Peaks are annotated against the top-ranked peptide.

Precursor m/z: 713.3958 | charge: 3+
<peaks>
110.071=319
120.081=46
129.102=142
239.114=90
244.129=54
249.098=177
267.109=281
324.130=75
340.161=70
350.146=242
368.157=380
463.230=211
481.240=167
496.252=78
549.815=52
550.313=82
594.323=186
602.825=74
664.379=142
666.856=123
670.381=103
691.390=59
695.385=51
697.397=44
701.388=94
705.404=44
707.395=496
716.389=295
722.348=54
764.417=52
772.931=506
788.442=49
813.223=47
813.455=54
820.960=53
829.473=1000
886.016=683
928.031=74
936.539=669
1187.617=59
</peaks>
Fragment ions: 496.252 is y4, 722.348 is y6 +PE, 602.825 is y10++, 666.856 is y11++ +Q, 716.389 is y12++ +V, 772.931 is y13++ +L, 829.473 is y14++ +L, 886.016 is y15++ +I, 936.539 is y16++ +T, 670.381 is y17+++ +H, 267.109 is b2 +[Acetyl]-SH, 368.157 is b3 +T, 481.240 is b4 +I, 594.323 is b5 +L, 1187.617 is y10-NH3, 764.417 is y13-NH3++, 820.960 is y14-NH3++, 928.031 is y16-NH3++, 249.098 is b2-H2O, 350.146 is b3-H2O, 463.230 is b4-H2O, 813.455 is b14-NH3++, 239.114 is a2, 340.161 is a3, 110.071 is imm(H)
Interpretation: [Acetyl]-SHTILLVQPTKRPEGRTY
Chance of being right: 99%
Monoisotopic mass: 2137.1644 Da; Mass error: +0.6 ppm; Explained intensity: 80%; Backbone bonds with an ion: 10 of 17; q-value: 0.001; From protein: Enhancer of rudimentary homolog (ERH, P84090); Position in protein: 2-19; Neutral mass: 2137.166 Da; Residues the ladder does not order: P9-R12, P13-E14, G15-Y18

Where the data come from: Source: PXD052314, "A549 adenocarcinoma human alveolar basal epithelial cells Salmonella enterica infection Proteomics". Species listed for the study: Escherichia coli and Homo sapiens. Conditions of this sample: strain: A549; material: cells. No protease was used to prepare these peptides. Instrument: Orbitrap Exploris 480, HCD.